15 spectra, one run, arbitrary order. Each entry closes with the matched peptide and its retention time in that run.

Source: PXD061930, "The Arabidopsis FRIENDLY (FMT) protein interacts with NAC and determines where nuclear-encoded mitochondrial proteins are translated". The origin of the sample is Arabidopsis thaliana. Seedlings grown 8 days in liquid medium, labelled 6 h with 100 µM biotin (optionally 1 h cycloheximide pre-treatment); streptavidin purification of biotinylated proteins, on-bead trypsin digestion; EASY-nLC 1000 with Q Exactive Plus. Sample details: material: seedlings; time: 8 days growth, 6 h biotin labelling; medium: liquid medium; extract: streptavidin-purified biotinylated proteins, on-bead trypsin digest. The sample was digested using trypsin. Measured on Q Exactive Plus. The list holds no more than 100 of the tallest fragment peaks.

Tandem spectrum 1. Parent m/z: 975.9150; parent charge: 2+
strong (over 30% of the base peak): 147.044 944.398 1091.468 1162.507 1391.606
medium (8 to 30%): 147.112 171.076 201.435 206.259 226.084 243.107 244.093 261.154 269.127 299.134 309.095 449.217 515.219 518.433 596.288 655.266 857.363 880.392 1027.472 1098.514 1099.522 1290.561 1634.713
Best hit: STQNETQAFSNM(+15.99)FGMNK - 90%
Peak annotations:
mz,ion
147.112,y1
171.076,b2-H2O
226.084,int NE-H2O
243.107,int QN
244.093,int NE
261.154,y2
299.134,b3-H2O
449.217,y4
596.288,y5
857.363,y7
944.398,y8
1027.472,y9-CH4SO
1091.468,y9
1162.507,y10
1290.561,y11
1391.606,y12
1634.713,y14
RT (min): 91.9

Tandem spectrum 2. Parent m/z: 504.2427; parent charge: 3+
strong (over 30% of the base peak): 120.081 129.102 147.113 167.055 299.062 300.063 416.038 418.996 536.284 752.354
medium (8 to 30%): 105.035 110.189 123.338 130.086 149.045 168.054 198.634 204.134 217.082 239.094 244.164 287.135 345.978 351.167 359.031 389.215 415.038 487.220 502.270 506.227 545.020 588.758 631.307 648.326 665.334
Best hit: KGSTQEQSEFGQGK - 99%
Peak annotations:
mz,ion
120.081,imm F
129.102,y1-H2O
130.086,y1-NH3
147.113,y1
204.134,y2
389.215,y4
502.270,b5
536.284,y5
631.307,b6
665.334,y6
752.354,y7
RT (min): 29.8

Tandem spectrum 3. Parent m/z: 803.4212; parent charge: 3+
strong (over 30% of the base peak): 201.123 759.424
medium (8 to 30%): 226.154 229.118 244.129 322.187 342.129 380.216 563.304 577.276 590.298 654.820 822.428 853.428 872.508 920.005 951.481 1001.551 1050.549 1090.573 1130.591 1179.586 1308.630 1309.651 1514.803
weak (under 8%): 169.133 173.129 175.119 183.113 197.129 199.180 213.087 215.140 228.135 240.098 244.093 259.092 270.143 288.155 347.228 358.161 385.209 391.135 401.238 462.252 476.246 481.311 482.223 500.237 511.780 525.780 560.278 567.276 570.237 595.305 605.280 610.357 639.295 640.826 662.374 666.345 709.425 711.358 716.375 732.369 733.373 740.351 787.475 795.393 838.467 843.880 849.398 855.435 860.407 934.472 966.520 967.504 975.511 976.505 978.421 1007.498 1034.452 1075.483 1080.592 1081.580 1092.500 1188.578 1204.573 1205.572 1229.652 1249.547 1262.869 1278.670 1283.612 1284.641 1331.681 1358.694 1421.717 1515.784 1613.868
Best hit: VEPDEPKVGVEVEELPVSESLK - 99%
Peak annotations:
mz,ion
169.133,int PV-CO
197.129,int PV
201.123,a2
213.087,int PD
226.154,int PK
229.118,b2
259.092,int EE
342.129,int EPD
347.228,y3
358.161,int EVE
380.216,y7^2+
385.209,int VGVE
476.246,b9^2+
481.311,int PKVGV
500.237,int PVSES
525.780,b10^2+
563.304,y5
567.276,int PDEPK
570.237,b5
590.298,b11^2+
610.357,int PKVGVE
662.374,y6
666.345,int PDEPKV
759.424,y7
795.393,b7
872.508,y8
920.005,y17^2+
951.481,b9
975.511,y18-H2O^2+
1001.551,y9
1050.549,b10
1081.580,y20-H2O^2+
1090.573,y20^2+
1130.591,y10
1179.586,b11
1229.652,y11
1278.670,b12
1358.694,y12
1514.803,y14
1613.868,y15
RT (min): 108.5

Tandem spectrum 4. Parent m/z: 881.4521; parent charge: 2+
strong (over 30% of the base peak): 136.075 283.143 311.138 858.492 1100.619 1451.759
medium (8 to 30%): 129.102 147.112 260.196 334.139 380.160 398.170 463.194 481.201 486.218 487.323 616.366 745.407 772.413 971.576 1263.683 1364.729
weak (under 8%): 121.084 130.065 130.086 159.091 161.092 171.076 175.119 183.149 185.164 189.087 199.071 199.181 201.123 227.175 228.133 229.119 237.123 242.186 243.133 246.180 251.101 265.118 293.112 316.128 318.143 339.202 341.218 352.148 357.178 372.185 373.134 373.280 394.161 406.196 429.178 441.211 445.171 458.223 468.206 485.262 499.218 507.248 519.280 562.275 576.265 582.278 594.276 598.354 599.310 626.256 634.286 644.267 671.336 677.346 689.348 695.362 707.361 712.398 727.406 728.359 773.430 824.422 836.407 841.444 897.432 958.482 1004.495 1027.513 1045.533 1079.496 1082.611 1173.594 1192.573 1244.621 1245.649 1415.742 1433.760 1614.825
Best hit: FYSTYELLEENIIK - 99%
Peak annotations:
mz,ion
129.102,y1-H2O
130.086,y1-NH3
136.075,imm Y
147.112,y1
161.092,int ST-CO
171.076,int ST-H2O
189.087,int ST
199.181,int LL-CO
227.175,int LL
228.133,int NI
237.123,int TY-CO
242.186,y2-H2O
243.133,int EL
251.101,int YS
260.196,y2
265.118,int TY
283.143,a2
293.112,int YE
311.138,b2
334.139,int YST-H2O
341.218,int NII
352.148,int YST
357.178,int ENI
373.134,int EEN
373.280,y3
380.160,b3-H2O
394.161,int TYE
398.170,b3
406.196,int YEL
485.262,int ELLE
486.218,int LEEN
487.323,y4
499.218,b4
507.248,int TYEL
519.280,int YELL
598.354,y5-H2O
616.366,y5
644.267,b5-H2O
745.407,y6
858.492,y7
971.576,y8
1082.611,y9-H2O
1100.619,y9
1263.683,y10
1364.729,y11
1433.760,y12-H2O
1451.759,y12
1614.825,y13
RT (min): 133.4

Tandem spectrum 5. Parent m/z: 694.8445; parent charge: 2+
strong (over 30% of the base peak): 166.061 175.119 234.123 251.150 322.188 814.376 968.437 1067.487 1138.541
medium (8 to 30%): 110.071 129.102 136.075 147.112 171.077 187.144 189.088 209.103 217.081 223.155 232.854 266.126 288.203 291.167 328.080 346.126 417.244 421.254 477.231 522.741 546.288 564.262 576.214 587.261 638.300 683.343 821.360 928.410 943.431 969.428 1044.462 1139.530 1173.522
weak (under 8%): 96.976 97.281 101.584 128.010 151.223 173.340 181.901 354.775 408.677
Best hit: LHAVFEQSGESGK - 99%
Peak annotations:
mz,ion
110.071,imm H
129.102,y1-H2O
147.112,y1
189.088,int ES-CO
209.103,int HA
217.081,int ES
223.155,a2
251.150,b2
291.167,y3
322.188,b3
421.254,b4
477.231,y5
564.262,y6
638.300,y12^2+
821.360,y8
968.437,y9
1067.487,y10
1138.541,y11
RT (min): 49.1

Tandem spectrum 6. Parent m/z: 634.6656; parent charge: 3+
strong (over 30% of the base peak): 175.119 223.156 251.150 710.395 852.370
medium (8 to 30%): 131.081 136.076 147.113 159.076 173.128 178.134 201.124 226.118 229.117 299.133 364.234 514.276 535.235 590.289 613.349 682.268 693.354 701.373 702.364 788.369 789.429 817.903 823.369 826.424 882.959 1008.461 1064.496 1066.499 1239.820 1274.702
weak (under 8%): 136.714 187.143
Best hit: HIILDNNEDKPVTHTR - 99%
Peak annotations:
mz,ion
173.128,int VT-CO
175.119,y1
201.124,int VT
223.156,a2
229.117,int LD
251.150,b2
364.234,b3
514.276,y4
590.289,y10-NH3^2+
613.349,y5
710.395,y6
817.903,y14-NH3^2+
826.424,y14^2+
882.959,y15^2+
1064.496,b9
RT (min): 60.9

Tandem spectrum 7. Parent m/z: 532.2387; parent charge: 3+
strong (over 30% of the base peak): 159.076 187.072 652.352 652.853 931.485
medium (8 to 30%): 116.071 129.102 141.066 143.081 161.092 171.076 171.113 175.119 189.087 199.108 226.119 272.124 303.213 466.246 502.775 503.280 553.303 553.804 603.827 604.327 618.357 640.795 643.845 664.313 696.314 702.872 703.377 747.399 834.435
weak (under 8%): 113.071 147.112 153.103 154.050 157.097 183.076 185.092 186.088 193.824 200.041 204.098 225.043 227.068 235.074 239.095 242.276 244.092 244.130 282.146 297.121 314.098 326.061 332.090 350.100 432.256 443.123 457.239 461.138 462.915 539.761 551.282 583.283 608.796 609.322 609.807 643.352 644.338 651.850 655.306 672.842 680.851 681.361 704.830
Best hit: DAQDSM(+15.99)PSESVEKR - 99%
Peak annotations:
mz,ion
159.076,a2
175.119,y1
187.072,b2
297.121,b3-H2O
303.213,y2
332.090,int DSM(+15.99)-H2O
350.100,int DSM(+15.99)
432.256,y3
457.239,y8-H2O^2+
466.246,y8^2+
539.761,y9^2+
551.282,y10-CH4SO^2+
583.283,y10^2+
608.796,y11-CH4SO^2+
618.357,y5
640.795,y11^2+
696.314,y12-NH3^2+
704.830,y12^2+
747.399,y6
834.435,y7
931.485,y8
RT (min): 32.0

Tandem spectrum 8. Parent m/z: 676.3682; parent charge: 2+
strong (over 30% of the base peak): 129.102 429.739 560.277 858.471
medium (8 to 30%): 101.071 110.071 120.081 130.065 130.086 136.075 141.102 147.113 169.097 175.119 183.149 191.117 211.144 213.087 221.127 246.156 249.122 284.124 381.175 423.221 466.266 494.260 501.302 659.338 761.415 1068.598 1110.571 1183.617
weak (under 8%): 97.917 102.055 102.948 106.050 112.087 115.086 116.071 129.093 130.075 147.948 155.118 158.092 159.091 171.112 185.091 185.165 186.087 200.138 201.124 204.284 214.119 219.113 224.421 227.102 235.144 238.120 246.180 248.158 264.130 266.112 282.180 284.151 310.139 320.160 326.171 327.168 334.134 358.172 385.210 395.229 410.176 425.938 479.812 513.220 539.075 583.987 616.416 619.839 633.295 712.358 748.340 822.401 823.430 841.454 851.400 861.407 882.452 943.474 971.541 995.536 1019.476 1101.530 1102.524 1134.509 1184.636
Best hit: APDPLPPYPASVK - 99%
Peak annotations:
mz,ion
129.102,y1-H2O
130.086,y1-NH3
136.075,imm Y
141.102,a2
147.113,y1
169.097,b2
246.180,y2
266.112,b3-H2O
284.124,b3
310.139,int PDP
326.171,int DPL
358.172,int PPY
381.175,b4
423.221,int PDPL
429.739,y8^2+
466.266,a5
494.260,b5
501.302,y5
761.415,y7
858.471,y8
1068.598,y10
RT (min): 85.6

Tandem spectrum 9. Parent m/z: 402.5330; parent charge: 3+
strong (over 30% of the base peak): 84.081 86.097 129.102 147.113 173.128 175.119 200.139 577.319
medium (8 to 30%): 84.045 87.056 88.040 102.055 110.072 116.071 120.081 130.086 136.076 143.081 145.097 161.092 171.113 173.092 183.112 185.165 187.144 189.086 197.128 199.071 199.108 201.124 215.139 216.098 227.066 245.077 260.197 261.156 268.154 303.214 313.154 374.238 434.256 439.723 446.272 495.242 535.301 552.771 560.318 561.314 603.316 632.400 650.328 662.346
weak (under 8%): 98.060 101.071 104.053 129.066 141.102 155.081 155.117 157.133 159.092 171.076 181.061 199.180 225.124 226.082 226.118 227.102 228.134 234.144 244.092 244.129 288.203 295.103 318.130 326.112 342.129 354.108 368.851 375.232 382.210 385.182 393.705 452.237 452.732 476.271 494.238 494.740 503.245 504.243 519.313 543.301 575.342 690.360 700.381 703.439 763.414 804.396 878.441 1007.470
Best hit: TPEDLDTMKR - 99%
Peak annotations:
mz,ion
84.045,imm E-H2O
84.081,imm K-NH3
86.097,imm L/I
88.040,imm D
102.055,imm E
104.053,imm M
171.113,a2
175.119,y1
199.108,b2
268.154,y4^2+
303.214,y2
342.129,int PED
368.851,y9^3+
382.210,y6^2+
434.256,y3
439.723,y7^2+
495.242,y8-H2O^2+
504.243,y8^2+
535.301,y4
552.771,y9^2+
650.328,y5
763.414,y6
878.441,y7
RT (min): 45.6

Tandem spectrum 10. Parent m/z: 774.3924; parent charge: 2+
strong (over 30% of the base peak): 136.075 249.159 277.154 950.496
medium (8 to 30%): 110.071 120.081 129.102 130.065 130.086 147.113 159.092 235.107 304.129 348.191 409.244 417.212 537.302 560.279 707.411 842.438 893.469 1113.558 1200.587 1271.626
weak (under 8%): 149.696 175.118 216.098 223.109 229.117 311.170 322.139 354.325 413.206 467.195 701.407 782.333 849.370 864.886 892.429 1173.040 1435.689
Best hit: IYASYGGEGIQYVK - 99%
Peak annotations:
mz,ion
129.102,y1-H2O
130.086,y1-NH3
136.075,imm Y
147.113,y1
235.107,int YA
249.159,a2
277.154,b2
304.129,int YAS-H2O
322.139,int YAS
348.191,b3
409.244,y3
417.212,b4-H2O
537.302,y4
707.411,y6
893.469,y8
950.496,y9
1113.558,y10
1200.587,y11
1271.626,y12
RT (min): 91.1

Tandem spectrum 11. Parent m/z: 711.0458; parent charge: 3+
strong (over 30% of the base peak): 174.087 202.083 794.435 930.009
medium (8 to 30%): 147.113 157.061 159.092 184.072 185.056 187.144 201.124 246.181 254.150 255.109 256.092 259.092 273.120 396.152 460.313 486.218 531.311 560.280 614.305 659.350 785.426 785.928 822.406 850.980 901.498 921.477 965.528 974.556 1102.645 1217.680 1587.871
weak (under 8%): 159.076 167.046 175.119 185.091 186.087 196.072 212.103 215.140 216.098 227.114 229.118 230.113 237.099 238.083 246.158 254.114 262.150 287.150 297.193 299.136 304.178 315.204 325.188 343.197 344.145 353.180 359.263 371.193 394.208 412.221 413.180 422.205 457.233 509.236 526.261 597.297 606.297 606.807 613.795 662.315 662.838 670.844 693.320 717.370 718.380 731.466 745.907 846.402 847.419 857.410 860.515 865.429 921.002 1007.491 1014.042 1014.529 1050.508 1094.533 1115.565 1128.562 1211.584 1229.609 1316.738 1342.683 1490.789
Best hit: NSAGTLPSSVDKNEGTITLVK - 99%
Peak annotations:
mz,ion
147.113,y1
159.076,int SA
174.087,a2
184.072,b2-H2O
185.056,b2-NH3
185.091,int PS
187.144,int TL-CO
202.083,b2
212.103,int AGT-H2O
215.140,int TL
216.098,int SAG
230.113,int AGT
246.181,y2
255.109,b3-H2O
256.092,b3-NH3
273.120,b3
343.197,int VDK
359.263,y3
371.193,int PSSV
413.180,b5-H2O
460.313,y4
486.218,int PSSVD
526.261,b6-H2O
731.466,y7
745.907,y14^2+
785.426,y15-H2O^2+
785.928,y15-NH3^2+
794.435,y15^2+
850.980,y16^2+
860.515,y8
901.498,y17^2+
921.002,y18-H2O^2+
930.009,y18^2+
965.528,y19^2+
974.556,y9
1102.645,y10
1217.680,y11
1316.738,y12
1587.871,y15
RT (min): 84.0

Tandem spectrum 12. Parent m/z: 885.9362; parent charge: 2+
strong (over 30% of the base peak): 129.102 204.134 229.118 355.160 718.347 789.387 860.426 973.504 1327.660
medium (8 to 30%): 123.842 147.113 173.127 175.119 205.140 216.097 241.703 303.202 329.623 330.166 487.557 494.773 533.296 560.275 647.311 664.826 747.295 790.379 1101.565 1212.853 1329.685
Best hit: VETNPEQLAAASAQADR - 99%
Peak annotations:
mz,ion
175.119,y1
216.097,int TN
229.118,b2
330.166,b3
355.160,int PEQ
560.275,y5
647.311,y6
718.347,y7
789.387,y8
860.426,y9
973.504,y10
1101.565,y11
1327.660,y13
RT (min): 82.7

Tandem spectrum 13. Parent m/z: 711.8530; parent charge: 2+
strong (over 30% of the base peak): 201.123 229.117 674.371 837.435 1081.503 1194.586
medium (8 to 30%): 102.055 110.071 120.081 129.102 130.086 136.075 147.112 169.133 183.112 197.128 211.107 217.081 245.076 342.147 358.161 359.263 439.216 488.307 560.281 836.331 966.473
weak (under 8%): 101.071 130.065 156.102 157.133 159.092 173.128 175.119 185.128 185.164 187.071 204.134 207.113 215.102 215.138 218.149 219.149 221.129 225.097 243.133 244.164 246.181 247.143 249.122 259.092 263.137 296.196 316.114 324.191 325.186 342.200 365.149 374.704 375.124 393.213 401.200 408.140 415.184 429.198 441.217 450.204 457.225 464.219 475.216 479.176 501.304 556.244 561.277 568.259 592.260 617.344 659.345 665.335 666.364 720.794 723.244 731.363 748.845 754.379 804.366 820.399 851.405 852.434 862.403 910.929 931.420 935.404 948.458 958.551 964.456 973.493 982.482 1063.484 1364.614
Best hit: EVIDEYGEELVK - 99%
Peak annotations:
mz,ion
102.055,a1
129.102,y1-H2O
130.086,y1-NH3
136.075,imm Y
147.112,y1
187.071,int GE
201.123,a2
211.107,b2-H2O
215.138,int EL-CO
217.081,int DE-CO
229.117,b2
243.133,int EL
245.076,int DE
246.181,y2
259.092,int EE
316.114,int GEE
324.191,b3-H2O
342.200,b3
358.161,int IDE
359.263,y3
408.140,int DEY
429.198,int GEEL
439.216,b4-H2O
457.225,b4
479.176,int EYGE
488.307,y4
568.259,b5-H2O
617.344,y5
674.371,y6
820.399,y7-NH3
837.435,y7
935.404,b8
948.458,y8-H2O
966.473,y8
1063.484,y9-H2O
1081.503,y9
1194.586,y10
RT (min): 97.9

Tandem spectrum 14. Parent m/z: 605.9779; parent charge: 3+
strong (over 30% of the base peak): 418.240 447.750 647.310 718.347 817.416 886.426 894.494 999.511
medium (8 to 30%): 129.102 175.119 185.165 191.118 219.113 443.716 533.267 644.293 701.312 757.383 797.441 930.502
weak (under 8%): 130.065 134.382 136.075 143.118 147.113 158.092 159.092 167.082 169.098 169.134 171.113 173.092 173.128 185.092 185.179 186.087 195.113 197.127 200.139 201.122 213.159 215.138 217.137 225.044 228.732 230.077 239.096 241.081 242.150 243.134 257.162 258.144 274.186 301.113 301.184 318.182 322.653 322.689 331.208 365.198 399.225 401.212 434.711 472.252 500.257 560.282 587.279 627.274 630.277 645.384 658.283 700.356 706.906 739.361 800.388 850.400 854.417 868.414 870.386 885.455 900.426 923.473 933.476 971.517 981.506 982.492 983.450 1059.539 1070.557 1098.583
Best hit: KTAGNDGLELVANDSGVR - 99%
Peak annotations:
mz,ion
143.118,int GL-CO
158.092,y1-NH3
171.113,int GL
173.092,int TA
175.119,y1
185.165,int LV-CO
186.087,int AN
213.159,int LV
215.138,int LE-CO
230.077,int ND
243.134,int LE
257.162,y2-NH3
274.186,y2
301.113,int AND
301.184,b3
322.653,b7^2+
331.208,y3
401.212,y4-NH3
418.240,y4
434.711,b9-H2O^2+
443.716,b9^2+
472.252,b5
500.257,b10^2+
533.267,y5
587.279,b6
627.274,b7-NH3
644.293,b7
647.310,y6
718.347,y7
757.383,b8
800.388,y8-NH3
817.416,y8
868.414,b9-H2O
886.426,b9
930.502,y9
971.517,a10
981.506,b10-H2O
982.492,b10-NH3
999.511,b10
1059.539,y10
1098.583,b11
RT (min): 80.5

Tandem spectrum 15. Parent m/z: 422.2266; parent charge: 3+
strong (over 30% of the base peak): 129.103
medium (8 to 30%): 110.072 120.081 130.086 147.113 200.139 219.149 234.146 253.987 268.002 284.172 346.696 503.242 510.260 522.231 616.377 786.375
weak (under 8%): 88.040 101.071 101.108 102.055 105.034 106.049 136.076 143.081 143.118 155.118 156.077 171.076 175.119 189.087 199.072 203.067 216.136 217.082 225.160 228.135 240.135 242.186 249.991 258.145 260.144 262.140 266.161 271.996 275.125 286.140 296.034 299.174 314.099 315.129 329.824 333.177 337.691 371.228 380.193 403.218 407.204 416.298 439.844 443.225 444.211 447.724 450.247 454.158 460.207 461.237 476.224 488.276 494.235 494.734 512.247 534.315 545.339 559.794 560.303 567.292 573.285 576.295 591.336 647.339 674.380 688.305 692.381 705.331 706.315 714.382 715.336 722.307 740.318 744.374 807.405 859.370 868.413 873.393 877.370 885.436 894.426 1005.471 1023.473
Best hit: LKESDTGLHHK - 99%
Peak annotations:
mz,ion
88.040,imm D
101.108,imm K
102.055,imm E
110.072,imm H
129.103,y1-H2O
130.086,y1-NH3
147.113,y1
225.160,b2-NH3
242.186,b2
266.161,y2-H2O
284.172,y2
337.691,y6-H2O^2+
346.696,y6^2+
371.228,b3
403.218,y3-H2O
447.724,y8^2+
460.207,int KESD
503.242,y9-H2O^2+
512.247,y9^2+
534.315,y4
559.794,b10^2+
567.292,y10-H2O^2+
573.285,b5
576.295,y10^2+
591.336,y5
674.380,y6-H2O
692.381,y6
807.405,y7
894.426,y8
1005.471,y9-H2O
1023.473,y9
RT (min): 32.9